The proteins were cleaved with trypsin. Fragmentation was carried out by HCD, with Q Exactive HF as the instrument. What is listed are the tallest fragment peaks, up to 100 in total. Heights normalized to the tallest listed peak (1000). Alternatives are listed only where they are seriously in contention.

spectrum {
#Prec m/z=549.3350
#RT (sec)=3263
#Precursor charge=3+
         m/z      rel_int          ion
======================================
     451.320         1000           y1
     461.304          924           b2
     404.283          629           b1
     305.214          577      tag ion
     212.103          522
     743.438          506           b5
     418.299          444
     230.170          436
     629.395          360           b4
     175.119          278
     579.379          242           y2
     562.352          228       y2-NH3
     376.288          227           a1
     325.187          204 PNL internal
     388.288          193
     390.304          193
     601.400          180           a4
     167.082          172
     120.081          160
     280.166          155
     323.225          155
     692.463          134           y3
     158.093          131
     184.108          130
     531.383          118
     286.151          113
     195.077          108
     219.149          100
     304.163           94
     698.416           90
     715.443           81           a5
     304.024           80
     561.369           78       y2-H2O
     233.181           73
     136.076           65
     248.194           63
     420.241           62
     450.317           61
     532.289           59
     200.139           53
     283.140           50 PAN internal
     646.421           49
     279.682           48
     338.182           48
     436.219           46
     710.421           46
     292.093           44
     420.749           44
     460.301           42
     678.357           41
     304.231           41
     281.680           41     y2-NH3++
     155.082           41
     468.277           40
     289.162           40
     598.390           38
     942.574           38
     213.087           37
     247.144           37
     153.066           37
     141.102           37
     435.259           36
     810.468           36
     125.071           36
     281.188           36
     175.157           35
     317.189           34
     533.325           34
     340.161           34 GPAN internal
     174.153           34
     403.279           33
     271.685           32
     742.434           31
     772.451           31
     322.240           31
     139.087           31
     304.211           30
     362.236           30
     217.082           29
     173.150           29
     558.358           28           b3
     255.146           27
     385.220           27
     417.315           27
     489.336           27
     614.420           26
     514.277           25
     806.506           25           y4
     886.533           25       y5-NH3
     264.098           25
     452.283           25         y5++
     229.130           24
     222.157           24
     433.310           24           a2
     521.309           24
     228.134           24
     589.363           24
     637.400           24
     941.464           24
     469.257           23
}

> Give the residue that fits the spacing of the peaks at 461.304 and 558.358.
For a gap of 97.054, the match is proline (P), with residue mass 97.053.

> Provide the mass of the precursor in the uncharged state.
1644.983 Da = 3 × (m/z − 1.00728).

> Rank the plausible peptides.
{"(tmtpro)-VGPANPNLQK(tmtpro)": "confident"}

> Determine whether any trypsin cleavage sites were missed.
Count: 0.

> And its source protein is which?
Carbonic anhydrase 1 (Ca1, B0BNN3), residues 151 to 160.

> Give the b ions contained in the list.
b1, b2, b3, b4 and b5.

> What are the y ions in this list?
y1, y2, y3, y4 and y5.